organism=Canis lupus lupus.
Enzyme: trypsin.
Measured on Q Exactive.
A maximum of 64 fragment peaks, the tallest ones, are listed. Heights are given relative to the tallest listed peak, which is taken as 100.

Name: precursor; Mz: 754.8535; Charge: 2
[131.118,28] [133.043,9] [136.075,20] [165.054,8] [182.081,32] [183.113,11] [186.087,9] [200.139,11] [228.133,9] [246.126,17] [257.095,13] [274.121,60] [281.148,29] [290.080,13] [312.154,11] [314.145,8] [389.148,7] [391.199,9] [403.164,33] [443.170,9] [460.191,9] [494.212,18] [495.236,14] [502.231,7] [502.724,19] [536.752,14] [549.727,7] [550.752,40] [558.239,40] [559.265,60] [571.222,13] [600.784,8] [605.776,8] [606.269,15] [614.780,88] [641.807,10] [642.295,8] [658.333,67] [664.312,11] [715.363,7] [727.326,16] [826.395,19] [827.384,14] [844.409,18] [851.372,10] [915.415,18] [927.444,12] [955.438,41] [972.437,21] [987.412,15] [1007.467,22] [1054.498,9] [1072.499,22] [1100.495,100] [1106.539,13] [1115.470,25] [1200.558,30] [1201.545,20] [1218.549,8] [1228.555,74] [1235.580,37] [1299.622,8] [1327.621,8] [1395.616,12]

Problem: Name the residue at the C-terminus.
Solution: Tyrosine (Y)

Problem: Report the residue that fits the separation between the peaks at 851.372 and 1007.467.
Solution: A gap of 156.095 fits arginine (R), residue mass 156.101.

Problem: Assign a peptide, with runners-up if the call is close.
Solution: IC[Carbamidomethyl]EVRPC[Carbamidomethyl]GQQVY
ID confidence: 0.99

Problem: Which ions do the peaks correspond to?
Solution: C(cam) immonium (133.043), Y immonium (136.075), y1 (182.081), internal-GQ (186.087), internal-QV-CO (200.139), internal-QV (228.133), a2 (246.126), b2 (274.121), y2 (281.148), internal-C[Carbamidomethyl]E (290.080), internal-GQQ (314.145), internal-C[Carbamidomethyl]EV (389.148), y3-H2O (391.199), b3 (403.164), internal-PC[Carbamidomethyl]GQ (443.170), b4 (502.231), b9²⁺ (550.752), b10-H2O²⁺ (605.776), b10-NH3²⁺ (606.269), b10²⁺ (614.780), b5 (658.333), b11²⁺ (664.312), y7 (851.372), b7 (915.415), b8 (972.437), y8 (1007.467), a9 (1072.499), b9 (1100.495), y9 (1106.539), a10 (1200.558), y10-NH3 (1218.549), b10 (1228.555), y10 (1235.580), a11 (1299.622), b11 (1327.621), y11 (1395.616)

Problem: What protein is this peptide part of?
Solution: CCN family member 1 (CCN1, A0A8C0NHR9), residues 266 to 277.

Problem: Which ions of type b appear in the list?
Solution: b2, b3, b4, b5, b7, b8, b9, b10 and b11.